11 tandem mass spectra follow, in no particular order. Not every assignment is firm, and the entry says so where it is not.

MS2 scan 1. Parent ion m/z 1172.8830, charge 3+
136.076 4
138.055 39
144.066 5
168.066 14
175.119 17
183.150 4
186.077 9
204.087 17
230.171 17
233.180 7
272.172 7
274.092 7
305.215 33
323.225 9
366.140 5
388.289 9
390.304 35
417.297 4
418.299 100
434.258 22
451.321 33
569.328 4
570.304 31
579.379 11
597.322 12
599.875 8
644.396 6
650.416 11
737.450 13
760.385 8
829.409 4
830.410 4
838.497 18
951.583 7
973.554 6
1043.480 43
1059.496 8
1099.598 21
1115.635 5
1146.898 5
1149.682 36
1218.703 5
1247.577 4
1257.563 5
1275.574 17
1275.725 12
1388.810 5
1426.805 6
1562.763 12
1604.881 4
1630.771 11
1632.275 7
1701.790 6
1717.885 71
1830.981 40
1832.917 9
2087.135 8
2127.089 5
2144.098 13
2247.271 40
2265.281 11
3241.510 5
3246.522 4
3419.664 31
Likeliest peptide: [TMTpro]-EYYST[Phospho]ESEPLTN[Deamidated]GGQK[TMTpro]PSSSDTFFR (good, 90%)
Error: +0.1 ppm
Protein match: Bridge-like lipid transfer protein family member 3B (BLTP3B, A0JNW5)
Residues: 771-795
Stretches of unproven order: S4-E8, P9-T11, G13-K16, P17-D21, T22-F24
Peaks accounted for: y1+ at 175.119 | y4+ at 570.304 | y9+ at 1043.480 | y13+ at 1717.885 | y14+ at 1832.917 | y17+ at 2144.098 | b1+ at 434.258 | b2+ at 597.322 | b3+ at 760.385 | y17-NH3+ at 2127.089 | b4-H2O+ at 829.409 | b6-H3PO4+ at 1059.496 | b8-H3PO4+ at 1275.574 | b12-H3PO4+ at 1701.790 | a2+ at 569.328 | Imm-Y at 136.076 | intact tag at 305.215 | b4-H2O+ isotope at 830.410

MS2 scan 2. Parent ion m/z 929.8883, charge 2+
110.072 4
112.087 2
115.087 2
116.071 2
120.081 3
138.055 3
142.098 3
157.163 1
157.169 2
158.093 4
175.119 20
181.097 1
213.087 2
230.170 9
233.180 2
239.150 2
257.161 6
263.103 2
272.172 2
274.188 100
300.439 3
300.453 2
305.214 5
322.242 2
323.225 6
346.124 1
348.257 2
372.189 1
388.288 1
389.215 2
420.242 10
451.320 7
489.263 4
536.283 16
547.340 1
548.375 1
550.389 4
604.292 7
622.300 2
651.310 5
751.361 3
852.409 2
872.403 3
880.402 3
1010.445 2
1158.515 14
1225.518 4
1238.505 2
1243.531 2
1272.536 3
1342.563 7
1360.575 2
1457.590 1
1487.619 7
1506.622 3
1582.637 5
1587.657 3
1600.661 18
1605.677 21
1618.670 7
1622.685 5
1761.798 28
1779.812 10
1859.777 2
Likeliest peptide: [TMTpro]-DS[Phospho]DFETEDFDVR (firm, 99%)
Error: -0.5 ppm
Protein match: Catenin alpha-1 (CTNNA1, P35221)
Residues: 640-651
Stretches of unproven order: D3-F4, E5-E7
Peaks accounted for: y1+ at 175.119 | y2+ at 274.188 | y3+ at 389.215 | y4+ at 536.283 | y5+ at 651.310 | y8+ at 1010.445 | y10+ at 1272.536 | b1+ at 420.242 | y1-NH3+ at 158.093 | y2-NH3+ at 257.161 | y3-NH3+ at 372.189 | b2-H3PO4+ at 489.263 | b3-H3PO4+ at 604.292 | b4-H3PO4+ at 751.361 | b5-H3PO4+ at 880.402 | b8-H3PO4+ at 1225.518 | b10-H3PO4+ at 1487.619 | internal-DF at 263.103 | internal-TED at 346.124 | Imm-R-NH3 at 112.087 | Imm-F at 120.081 | intact tag at 305.214

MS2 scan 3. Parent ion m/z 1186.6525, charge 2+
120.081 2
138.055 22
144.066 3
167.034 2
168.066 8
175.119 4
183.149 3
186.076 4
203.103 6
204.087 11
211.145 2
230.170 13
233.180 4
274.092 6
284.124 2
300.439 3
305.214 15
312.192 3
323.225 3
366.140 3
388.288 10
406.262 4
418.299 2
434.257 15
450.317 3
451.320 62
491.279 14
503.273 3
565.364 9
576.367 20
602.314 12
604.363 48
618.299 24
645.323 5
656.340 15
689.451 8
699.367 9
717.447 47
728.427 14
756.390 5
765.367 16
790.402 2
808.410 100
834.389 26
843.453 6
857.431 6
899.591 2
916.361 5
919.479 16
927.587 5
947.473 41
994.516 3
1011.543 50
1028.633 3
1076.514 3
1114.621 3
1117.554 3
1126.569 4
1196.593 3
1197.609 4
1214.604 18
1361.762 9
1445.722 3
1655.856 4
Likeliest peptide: [TMTpro]-Q[Deamidated]GLLPLTFADPADYNK[TMTpro] (firm, 99%)
Error: -0.7 ppm
Protein match: Aconitate hydratase, mitochondrial (ACO2, Q99798)
Residues: 702-717
Stretches of unproven order: P5-L6, P11-A12
Peaks accounted for: y1+ at 451.320 | y2+ at 565.364 | y3+ at 728.427 | y4+ at 843.453 | y6+ at 1011.543 | y7+ at 1126.569 | y8+ at 1197.609 | y10+ at 1445.722 | y12+ at 1655.856 | b1+ at 434.257 | b2+ at 491.279 | b3+ at 604.363 | b4+ at 717.447 | b6+ at 927.587 | b7+ at 1028.633 | b10+ at 1361.762 | y6-NH3+ at 994.516 | a1+ at 406.262 | a3+ at 576.367 | a4+ at 689.451 | a6+ at 899.591 | internal-LP-CO at 183.149 | internal-LP at 211.145 | internal-ADP at 284.124 | internal-PLT at 312.192 | internal-PLTFAD at 645.323 | Imm-F at 120.081 | intact tag at 305.214

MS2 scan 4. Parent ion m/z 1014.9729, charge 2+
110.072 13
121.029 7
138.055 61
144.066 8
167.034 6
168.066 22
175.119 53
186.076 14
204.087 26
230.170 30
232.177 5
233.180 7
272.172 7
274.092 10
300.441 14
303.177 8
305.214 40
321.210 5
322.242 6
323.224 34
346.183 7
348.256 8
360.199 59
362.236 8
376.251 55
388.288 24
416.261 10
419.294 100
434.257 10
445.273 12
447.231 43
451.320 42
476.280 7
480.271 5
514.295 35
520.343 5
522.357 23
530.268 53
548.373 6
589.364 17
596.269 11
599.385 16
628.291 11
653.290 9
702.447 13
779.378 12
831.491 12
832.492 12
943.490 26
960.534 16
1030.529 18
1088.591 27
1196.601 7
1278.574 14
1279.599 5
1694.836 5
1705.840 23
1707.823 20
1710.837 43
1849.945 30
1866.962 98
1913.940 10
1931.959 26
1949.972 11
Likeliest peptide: [TMTpro]-GNLLEEQPM[Oxidation]S[Phospho]PSGNR (good, 90%) or [TMTpro]-GNLLEEQP[Oxidation]MS[Phospho]PSGNR (speculative, 5%)
These differ only in where the modification sits.
Error: +0.2 ppm
Protein match: Xin actin-binding repeat-containing protein 1 (XIRP1, Q702N8)
Residues: 748-762
Stretches of unproven order: P8-S10, P11-S12, G13-N14
Peaks accounted for for the first candidate: y1+ at 175.119 | y3+ at 346.183 | y5+ at 530.268 | b1+ at 362.236 | b2+ at 476.280 | b3+ at 589.364 | b4+ at 702.447 | b5+ at 831.491 | b6+ at 960.534 | b7+ at 1088.591 | intact tag at 305.214 | b5+ isotope at 832.492

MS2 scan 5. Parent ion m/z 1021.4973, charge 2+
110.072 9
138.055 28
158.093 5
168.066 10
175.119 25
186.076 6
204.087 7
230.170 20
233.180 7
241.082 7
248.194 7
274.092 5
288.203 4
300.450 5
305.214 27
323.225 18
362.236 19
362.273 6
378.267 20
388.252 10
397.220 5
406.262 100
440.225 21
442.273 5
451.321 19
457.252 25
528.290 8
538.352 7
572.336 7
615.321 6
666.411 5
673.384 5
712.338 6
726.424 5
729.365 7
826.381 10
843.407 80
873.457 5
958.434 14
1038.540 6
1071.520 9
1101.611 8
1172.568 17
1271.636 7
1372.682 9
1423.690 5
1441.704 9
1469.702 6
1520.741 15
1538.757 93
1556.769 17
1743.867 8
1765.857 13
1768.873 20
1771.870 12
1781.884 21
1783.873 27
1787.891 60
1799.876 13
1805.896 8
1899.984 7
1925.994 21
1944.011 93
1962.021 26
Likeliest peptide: [TMTpro]-TPSTVT[Phospho]LN[Deamidated]NNSAPANR (good, 90%)
Error: -0.1 ppm
Protein match: Kinase D-interacting substrate of 220 kDa (KIDINS220, Q9ULH0)
Residues: 1679-1694
Stretches of unproven order: P2-T6, P13-N15
Peaks accounted for: y1+ at 175.119 | y4+ at 457.252 | y5+ at 528.290 | y6+ at 615.321 | y7+ at 729.365 | y8+ at 843.407 | y9+ at 958.434 | y10+ at 1071.520 | b1+ at 406.262 | y1-NH3+ at 158.093 | y4-NH3+ at 440.225 | y7-NH3+ at 712.338 | y8-NH3+ at 826.381 | y14-H3PO4+ at 1441.704 | y15-H3PO4+ at 1538.757 | b3-H2O+ at 572.336 | b4-H2O+ at 673.384 | b8-H3PO4+ at 1101.611 | a1+ at 378.267 | intact tag at 305.214

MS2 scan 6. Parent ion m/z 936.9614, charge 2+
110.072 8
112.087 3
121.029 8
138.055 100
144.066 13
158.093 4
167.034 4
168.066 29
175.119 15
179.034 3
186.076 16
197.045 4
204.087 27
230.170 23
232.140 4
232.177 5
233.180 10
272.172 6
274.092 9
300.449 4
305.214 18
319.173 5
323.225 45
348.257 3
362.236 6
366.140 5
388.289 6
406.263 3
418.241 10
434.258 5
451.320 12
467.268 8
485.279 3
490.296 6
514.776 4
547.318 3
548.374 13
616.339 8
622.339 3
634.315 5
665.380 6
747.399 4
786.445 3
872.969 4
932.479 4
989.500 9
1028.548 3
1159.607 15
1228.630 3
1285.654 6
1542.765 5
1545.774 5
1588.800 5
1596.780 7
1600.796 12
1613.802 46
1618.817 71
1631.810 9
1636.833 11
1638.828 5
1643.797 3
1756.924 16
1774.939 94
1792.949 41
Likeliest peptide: [TMTpro]-GQGS[Phospho]GLGGQLSEVSGR (good, 90%)
Error: +1.0 ppm
Protein match: Synaptopodin 2-like protein (SYNPO2L, Q9H987)
Residues: 371-386
Stretches of unproven order: G5-L6, G8-Q9, S11-E12
Peaks accounted for: y1+ at 175.119 | y2+ at 232.140 | y3+ at 319.173 | y4+ at 418.241 | y6+ at 634.315 | y7+ at 747.399 | y9+ at 932.479 | y10+ at 989.500 | y12+ at 1159.607 | b1+ at 362.236 | b2+ at 490.296 | b3+ at 547.318 | y1-NH3+ at 158.093 | y13-H3PO4+ at 1228.630 | y14-H3PO4+ at 1285.654 | b4-H3PO4+ at 616.339 | b6-H3PO4+ at 786.445 | b9-H3PO4+ at 1028.548 | Imm-R-NH3 at 112.087 | intact tag at 305.214

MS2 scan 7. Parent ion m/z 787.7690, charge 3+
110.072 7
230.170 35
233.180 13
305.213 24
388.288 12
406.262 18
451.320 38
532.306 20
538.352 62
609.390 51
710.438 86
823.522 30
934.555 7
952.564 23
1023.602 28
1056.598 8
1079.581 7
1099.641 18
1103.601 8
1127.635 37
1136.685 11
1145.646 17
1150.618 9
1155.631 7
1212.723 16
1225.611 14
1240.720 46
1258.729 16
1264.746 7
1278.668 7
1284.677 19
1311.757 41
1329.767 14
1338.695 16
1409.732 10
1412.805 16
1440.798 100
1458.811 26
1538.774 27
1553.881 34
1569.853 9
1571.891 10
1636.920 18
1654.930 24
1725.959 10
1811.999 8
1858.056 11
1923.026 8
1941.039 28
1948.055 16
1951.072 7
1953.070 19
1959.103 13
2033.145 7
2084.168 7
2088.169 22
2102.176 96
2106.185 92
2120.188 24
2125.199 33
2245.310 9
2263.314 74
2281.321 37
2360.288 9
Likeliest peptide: [TMTpro]-GM[Oxidation]DTTK[TMTpro]T[Phospho]VLTGTK[TMTpro] (tentative, 45%) or [TMTpro]-GM[Oxidation]DT[Phospho]TK[TMTpro]TVLTGTK[TMTpro] (tentative, 40%) or [TMTpro]-GM[Oxidation]DTT[Phospho]K[TMTpro]TVLTGTK[TMTpro] (speculative, 15%)
These differ only in where the modification sits.
Protein match: Perilipin-4 (PLIN4, Q96Q06)
Peaks accounted for for the first candidate: y1+ at 451.320 | y3+ at 609.390 | y4+ at 710.438 | y5+ at 823.522 | y7+ at 1103.601 | b8+ at 1538.774 | b8-H3PO4+ at 1440.798 | b9-H3PO4+ at 1553.881 | b10-H3PO4+ at 1654.930 | intact tag at 305.213

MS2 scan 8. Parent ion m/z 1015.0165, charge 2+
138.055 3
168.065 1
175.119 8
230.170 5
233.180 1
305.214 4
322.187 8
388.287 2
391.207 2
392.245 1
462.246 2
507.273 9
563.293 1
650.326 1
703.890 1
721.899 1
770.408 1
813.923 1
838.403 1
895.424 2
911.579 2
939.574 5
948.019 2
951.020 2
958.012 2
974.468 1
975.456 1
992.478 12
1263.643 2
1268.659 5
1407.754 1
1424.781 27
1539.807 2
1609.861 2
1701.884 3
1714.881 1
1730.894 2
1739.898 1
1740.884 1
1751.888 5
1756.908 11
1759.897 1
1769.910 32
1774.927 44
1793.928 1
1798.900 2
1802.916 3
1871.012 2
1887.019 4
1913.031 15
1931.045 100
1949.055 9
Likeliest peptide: [TMTpro]-SDK[TMTpro]PGSTSTAS[Phospho]FR (good, 95%)
Error: +0.5 ppm
Protein match: Vesicle-associated membrane protein-associated protein A (VAPA, Q9P0L0)
Residues: 209-221
Stretches of unproven order: P4-S11
Peaks accounted for: y1+ at 175.119 | y2+ at 322.187 | b1+ at 392.245 | b2+ at 507.273 | b3+ at 939.574 | y3-H3PO4+ at 391.207 | y4-H3PO4+ at 462.246 | y5-H3PO4+ at 563.293 | y6-H3PO4+ at 650.326 | y8-H3PO4+ at 838.403 | y9-H3PO4+ at 895.424 | y10-H3PO4+ at 992.478 | y11-H3PO4+ at 1424.781 | y12-H3PO4+ at 1539.807 | y12-H3PO4++ at 770.408 | b11-H3PO4+ at 1609.861 | a3+ at 911.579 | intact tag at 305.214

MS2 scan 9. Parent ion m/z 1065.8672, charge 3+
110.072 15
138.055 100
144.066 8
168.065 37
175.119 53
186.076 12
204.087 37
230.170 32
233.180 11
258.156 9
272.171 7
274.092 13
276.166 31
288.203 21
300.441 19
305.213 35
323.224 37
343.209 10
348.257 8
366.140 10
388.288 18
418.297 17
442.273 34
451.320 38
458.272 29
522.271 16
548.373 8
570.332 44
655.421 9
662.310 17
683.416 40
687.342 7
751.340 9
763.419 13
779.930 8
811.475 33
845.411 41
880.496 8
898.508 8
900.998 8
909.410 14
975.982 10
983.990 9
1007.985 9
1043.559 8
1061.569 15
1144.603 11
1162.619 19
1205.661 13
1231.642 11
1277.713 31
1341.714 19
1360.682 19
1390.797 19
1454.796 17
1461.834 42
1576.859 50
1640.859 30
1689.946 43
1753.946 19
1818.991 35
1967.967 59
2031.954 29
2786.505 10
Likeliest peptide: [+304.2071]-HQIQSYTC[+45.9877]EIDALK[+304.2071]GTNDSLM[+15.9949]R via the M+2 peak (good, 90%)
Protein match: Desmin (DES, P17661)
Residues: 326-347
Peaks accounted for: y1+ at 175.119 | y4+ at 522.271 | y6+ at 751.340 | y8+ at 909.410 | y9+ at 1341.714 | y10+ at 1454.796 | y11++ at 763.419 | y12+ at 1640.859 | y13+ at 1753.946 | b1+ at 442.273 | b2+ at 570.332 | b3+ at 683.416 | b4+ at 811.475 | b5+ at 898.508 | b6+ at 1061.569 | b7+ at 1162.619 | y2-CH4SO+ at 258.156 | y4-CH4SO+ at 458.272 | y6-CH4SO+ at 687.342 | y8-CH4SO+ at 845.411 | y9-CH4SO+ at 1277.713 | y10-CH4SO+ at 1390.797 | y11-CH4SO+ at 1461.834 | y12-CH4SO+ at 1576.859 | y13-CH4SO+ at 1689.946 | y14-CH4SO+ at 1818.991 | y15-NH3++ at 1007.985 | b5-H2O+ at 880.496 | b6-H2O+ at 1043.559 | b7-H2O+ at 1144.603 | a3+ at 655.421 | Imm-H at 110.072 | intact tag at 305.213

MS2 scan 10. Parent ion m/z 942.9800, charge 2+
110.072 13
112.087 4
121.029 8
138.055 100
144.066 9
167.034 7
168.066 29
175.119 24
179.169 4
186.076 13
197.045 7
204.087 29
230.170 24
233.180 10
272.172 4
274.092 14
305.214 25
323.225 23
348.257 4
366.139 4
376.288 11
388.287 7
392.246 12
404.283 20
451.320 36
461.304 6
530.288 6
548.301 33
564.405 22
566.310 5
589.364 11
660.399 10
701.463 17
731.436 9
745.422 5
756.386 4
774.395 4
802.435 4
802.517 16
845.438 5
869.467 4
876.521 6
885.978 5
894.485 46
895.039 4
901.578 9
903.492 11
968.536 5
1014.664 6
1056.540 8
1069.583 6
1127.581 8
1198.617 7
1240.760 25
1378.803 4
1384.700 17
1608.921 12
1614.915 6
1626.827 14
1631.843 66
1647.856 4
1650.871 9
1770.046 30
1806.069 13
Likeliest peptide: [TMTpro]-VGQAAAGGS[Phospho]GNLLTER (good, 90%)
Error: +1.5 ppm
Protein match: Plakophilin-2 (PKP2, Q99959)
Residues: 321-336
Stretches of unproven order: A6-S9, N11-E15
Peaks accounted for: y1+ at 175.119 | y6+ at 745.422 | y7+ at 802.435 | b1+ at 404.283 | b2+ at 461.304 | b3+ at 589.364 | b4+ at 660.399 | b5+ at 731.436 | y11-H3PO4+ at 1056.540 | y12-H3PO4+ at 1127.581 | y13-H3PO4+ at 1198.617 | a1+ at 376.288 | Imm-R-NH3 at 112.087 | intact tag at 305.214

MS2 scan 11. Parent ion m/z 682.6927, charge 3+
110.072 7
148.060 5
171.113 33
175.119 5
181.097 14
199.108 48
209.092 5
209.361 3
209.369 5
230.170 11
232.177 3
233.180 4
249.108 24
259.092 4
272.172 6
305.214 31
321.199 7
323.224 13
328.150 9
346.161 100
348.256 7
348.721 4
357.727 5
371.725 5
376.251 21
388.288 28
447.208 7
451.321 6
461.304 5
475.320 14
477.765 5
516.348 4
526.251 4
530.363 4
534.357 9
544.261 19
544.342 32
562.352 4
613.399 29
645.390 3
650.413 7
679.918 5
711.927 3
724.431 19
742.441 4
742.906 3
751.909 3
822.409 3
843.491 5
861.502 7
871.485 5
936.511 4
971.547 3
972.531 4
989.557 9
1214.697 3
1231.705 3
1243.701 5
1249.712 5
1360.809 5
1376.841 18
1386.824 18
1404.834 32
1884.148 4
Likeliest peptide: [TMTpro]-AVS[Phospho]PTETK[TMTpro]PTPTE (good, 90%) or [TMTpro]-AVSPT[Phospho]ETK[TMTpro]PTPTE (speculative, 10%)
These differ only in where the modification sits.
Error: -0.8 ppm
Protein match: Titin (TTN, Q8WZ42)
Residues: 33622-33634
Stretches of unproven order: S3-K8
Peaks accounted for for the first candidate: y1+ at 148.060 | y2+ at 249.108 | y3+ at 346.161 | y4+ at 447.208 | y5+ at 544.261 | b1+ at 376.251 | b2+ at 475.320 | b8++ at 751.909 | y3-H2O+ at 328.150 | y5-H2O+ at 526.251 | b3-H3PO4+ at 544.342 | b5-H3PO4+ at 742.441 | b5-H2O+ at 822.409 | b6-H3PO4+ at 871.485 | b7-H3PO4+ at 972.531 | b8-H3PO4+ at 1404.834 | b8-H2O++ at 742.906 | a1+ at 348.256 | internal-PT-CO at 171.113 | internal-PT-H2O at 181.097 | internal-PT at 199.108 | internal-TK[TMTpro]-H2O at 516.348 | internal-K[TMTpro]P at 530.363 | internal-TK[TMTpro] at 534.357 | internal-PTETK[TMTpro] at 861.502 | intact tag at 305.214

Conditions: Species of origin: Homo sapiens. The study looks for molecular signatures of myocardial recovery after left ventricular assist device (LVAD) support in heart failure. Paired pre- and post-LVAD left ventricular samples from responders and non-responders, plus non-failing control hearts, were profiled by TMTpro quantitative proteomics and phosphoproteomics. Enzymatic digestion was performed using trypsin. MS/MS acquired on Q Exactive HF-X. The peak lists were processed by MaxQuant, which moves fragments of known charge to their 1+ m/z.